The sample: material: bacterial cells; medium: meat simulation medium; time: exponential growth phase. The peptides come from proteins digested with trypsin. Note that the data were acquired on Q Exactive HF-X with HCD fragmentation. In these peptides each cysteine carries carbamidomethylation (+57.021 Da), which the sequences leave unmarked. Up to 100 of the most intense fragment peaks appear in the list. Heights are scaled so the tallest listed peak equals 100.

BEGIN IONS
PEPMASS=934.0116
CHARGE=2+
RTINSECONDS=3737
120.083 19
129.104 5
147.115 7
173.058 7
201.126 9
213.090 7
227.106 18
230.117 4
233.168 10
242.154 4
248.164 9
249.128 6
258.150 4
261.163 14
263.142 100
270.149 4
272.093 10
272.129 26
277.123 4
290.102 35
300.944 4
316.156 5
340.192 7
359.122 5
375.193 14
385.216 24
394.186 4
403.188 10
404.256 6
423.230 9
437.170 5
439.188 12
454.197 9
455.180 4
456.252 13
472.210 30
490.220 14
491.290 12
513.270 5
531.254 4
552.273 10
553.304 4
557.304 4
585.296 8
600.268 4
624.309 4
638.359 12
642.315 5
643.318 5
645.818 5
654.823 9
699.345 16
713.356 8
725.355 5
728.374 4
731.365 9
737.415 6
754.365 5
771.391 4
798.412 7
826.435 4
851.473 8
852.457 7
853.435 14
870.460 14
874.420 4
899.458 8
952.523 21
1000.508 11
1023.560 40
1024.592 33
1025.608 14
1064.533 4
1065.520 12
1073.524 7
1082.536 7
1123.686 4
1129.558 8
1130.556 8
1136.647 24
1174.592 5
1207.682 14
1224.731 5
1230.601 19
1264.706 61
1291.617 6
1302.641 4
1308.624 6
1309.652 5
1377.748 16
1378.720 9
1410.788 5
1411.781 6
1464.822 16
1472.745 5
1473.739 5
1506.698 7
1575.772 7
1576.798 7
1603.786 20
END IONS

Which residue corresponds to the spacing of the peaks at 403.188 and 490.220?
For a gap of 87.032, the match is serine (S), with residue mass 87.032.

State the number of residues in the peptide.
A total of 19 residues.

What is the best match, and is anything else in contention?
SSDISIGAIATNVFSGVTK (firm)

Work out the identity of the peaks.
y1 at 147.115 | y2 at 248.164 | y4 at 404.256 | y5 at 491.290 | y6 at 638.359 | y8 at 851.473 | y9 at 952.523 | y10 at 1023.560 | y11 at 1136.647 | y12 at 1207.682 | y13 at 1264.706 | y15 at 1464.822 | b3 at 290.102 | b4 at 403.188 | b5 at 490.220 | b8 at 731.365 | y1-H2O at 129.104 | b3-H2O at 272.093 | b5-H2O at 472.210 | b6-H2O at 585.296 | b7-H2O at 642.315 | b8-H2O at 713.356 | b9-H2O at 826.435 | a4 at 375.193 | int. IGA at 242.154 | int. SIG at 258.150 | int. SDI at 316.156 | Imm-F at 120.083
Further peaks fit a co-eluting peptide: QGTTVHFVPDPEIFTETTVFEFEK, charge 3, m/z 933.47; its peaks: y3 at 423.230 | y4 at 552.273 | y5 at 699.345 | b7 at 771.391 | y6 at 798.412 | b8 at 870.460 | y7 at 899.458 | y8 at 1000.508 | b10 at 1082.536 | y9 at 1129.558 | y10 at 1230.601